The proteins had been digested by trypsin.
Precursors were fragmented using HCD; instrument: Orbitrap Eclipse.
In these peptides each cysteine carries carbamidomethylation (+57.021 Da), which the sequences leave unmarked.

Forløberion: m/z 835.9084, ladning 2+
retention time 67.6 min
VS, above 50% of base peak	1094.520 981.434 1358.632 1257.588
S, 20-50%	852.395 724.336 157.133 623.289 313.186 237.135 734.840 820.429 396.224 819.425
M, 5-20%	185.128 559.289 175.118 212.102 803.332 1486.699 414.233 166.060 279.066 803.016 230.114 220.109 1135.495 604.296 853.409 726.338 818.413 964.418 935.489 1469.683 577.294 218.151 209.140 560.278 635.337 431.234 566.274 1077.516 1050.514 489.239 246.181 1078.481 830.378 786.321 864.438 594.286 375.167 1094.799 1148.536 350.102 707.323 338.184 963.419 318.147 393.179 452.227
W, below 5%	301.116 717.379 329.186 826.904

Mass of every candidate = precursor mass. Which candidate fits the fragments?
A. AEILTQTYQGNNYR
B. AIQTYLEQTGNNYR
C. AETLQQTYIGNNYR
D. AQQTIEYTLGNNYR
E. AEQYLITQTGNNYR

AIQTYLEQTGNNYR, labeled B. b and y ions matched: 5 for A, 17 for B, 5 for C, 5 for D and 8 for E.

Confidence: 99%
Ions assigned: [(1094.52, "y9"), (981.43, "y8"), (1358.63, "y11"), (1257.59, "y10"), (852.40, "y7"), (724.34, "y6"), (157.13, "a2"), (623.29, "y5"), (313.19, "b3"), (734.84, "y12-H2O++"), (396.22, "b4-H2O"), (819.43, "b7"), (185.13, "b2"), (559.29, "b5-H2O"), (175.12, "y1"), (212.10, "int QT-H2O"), (1486.70, "y12"), (414.23, "b4"), (230.11, "int QT"), (964.42, "y8-NH3"), (1469.68, "y12-NH3"), (577.29, "b5"), (560.28, "b5-NH3"), (566.27, "y4"), (375.17, "int QTY-H2O"), (338.18, "y2"), (963.42, "y8-H2O"), (393.18, "int QTY"), (452.23, "y3"), (826.90, "parent-H2O++")]